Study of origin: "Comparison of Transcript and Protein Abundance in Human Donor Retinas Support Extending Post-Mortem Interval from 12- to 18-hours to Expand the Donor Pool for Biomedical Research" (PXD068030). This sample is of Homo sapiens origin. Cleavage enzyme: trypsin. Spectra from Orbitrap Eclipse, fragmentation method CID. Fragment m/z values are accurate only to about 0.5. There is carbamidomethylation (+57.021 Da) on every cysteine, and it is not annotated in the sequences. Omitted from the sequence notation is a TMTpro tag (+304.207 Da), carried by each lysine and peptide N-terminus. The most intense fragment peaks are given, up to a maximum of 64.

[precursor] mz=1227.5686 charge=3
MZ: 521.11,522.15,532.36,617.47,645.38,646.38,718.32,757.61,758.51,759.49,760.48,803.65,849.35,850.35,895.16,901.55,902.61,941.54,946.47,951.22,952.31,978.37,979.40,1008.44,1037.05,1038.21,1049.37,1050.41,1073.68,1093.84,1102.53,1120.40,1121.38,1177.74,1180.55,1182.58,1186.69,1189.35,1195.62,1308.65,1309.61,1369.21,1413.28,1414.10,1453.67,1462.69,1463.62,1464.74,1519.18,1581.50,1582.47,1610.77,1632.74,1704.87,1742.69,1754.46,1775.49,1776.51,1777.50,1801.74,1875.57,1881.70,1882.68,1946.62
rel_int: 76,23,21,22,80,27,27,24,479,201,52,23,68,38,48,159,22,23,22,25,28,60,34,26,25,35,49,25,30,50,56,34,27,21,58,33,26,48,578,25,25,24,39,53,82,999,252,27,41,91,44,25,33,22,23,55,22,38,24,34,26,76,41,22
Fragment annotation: y6 718.32; y7 +M 849.35; y8 +E 978.37; y9 +A 1049.37; y10 +A 1120.40; y15 1775.49; y21^2 1186.69; b3 +LGG 532.36; b4 +L 645.38; b5 +L 758.51; b10 1195.62; b19^2 1037.05; y10-H2O 1102.53; b32-H3PO4^2 1704.87; b4 13C 646.38; b5 13C 759.49; y7 13C 850.35; y8 13C 979.40; y9 13C 1050.41; y10 13C 1121.38
Match: LGGLLPPGGEGGPEATVVS(+79.97)DEDEAAEMEDEAVR
Certainty: 70%
Not ruled out: LGGLLPPGGEGGPEAT(+79.97)VVSDEDEAAEMEDEAVR, 20%
The peaks do not settle the modification site.
Protein: 1-phosphatidylinositol 4,5-bisphosphate phosphodiesterase delta-1 (PLCD1, P51178); Observed mass: 3679.684 Da